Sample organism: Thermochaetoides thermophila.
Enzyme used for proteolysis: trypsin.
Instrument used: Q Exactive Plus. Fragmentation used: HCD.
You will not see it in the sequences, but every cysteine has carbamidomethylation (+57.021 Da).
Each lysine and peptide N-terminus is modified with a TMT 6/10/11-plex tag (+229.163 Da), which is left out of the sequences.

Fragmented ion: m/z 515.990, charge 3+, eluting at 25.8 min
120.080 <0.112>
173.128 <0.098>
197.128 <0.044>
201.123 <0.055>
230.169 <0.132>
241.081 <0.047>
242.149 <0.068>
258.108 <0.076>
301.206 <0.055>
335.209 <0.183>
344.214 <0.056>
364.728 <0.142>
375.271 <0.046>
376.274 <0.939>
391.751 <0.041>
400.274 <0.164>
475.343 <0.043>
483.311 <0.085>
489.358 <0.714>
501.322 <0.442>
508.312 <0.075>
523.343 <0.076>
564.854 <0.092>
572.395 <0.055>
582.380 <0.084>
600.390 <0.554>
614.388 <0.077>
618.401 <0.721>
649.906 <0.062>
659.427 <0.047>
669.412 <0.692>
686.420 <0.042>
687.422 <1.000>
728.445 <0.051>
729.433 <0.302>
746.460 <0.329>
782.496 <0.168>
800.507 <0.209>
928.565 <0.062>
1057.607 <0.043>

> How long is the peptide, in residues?
It has 10 residues.

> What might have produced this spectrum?
AVTVSLQELK (high)

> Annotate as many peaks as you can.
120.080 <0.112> none
173.128 <0.098> internal-VT-CO
197.128 <0.044> none
201.123 <0.055> internal-VT
230.169 <0.132> whole tag
241.081 <0.047> none
242.149 <0.068> internal-LQ
258.108 <0.076> internal-QE
301.206 <0.055> b1
335.209 <0.183> none
344.214 <0.056> none
364.728 <0.142> y4-H2O++
375.271 <0.046> none
376.274 <0.939> y1
391.751 <0.041> none
400.274 <0.164> b2
475.343 <0.043> none
483.311 <0.085> b3-H2O
489.358 <0.714> y2
501.322 <0.442> b3
508.312 <0.075> none
523.343 <0.076> none
564.854 <0.092> none
572.395 <0.055> a4
582.380 <0.084> b4-H2O
600.390 <0.554> b4
614.388 <0.077> none
618.401 <0.721> y3
649.906 <0.062> none
659.427 <0.047> a5
669.412 <0.692> b5-H2O
686.420 <0.042> none
687.422 <1.000> b5
728.445 <0.051> y4-H2O
729.433 <0.302> y4-NH3
746.460 <0.329> y4
782.496 <0.168> b6-H2O
800.507 <0.209> b6
928.565 <0.062> b7
1057.607 <0.043> b8

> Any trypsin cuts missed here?
No site was missed.

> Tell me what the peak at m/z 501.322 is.
The ion b3 accounts for m/z 501.322: the first 3 residues (AVT), charge 1+.

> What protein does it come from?
Clavaminate synthase-like protein (CTHT_0054980, G0SBW0, Chaetomium thermophilum), residues 7 to 16.

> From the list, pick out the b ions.
b1, b2, b3, b4, b5, b6, b7 and b8.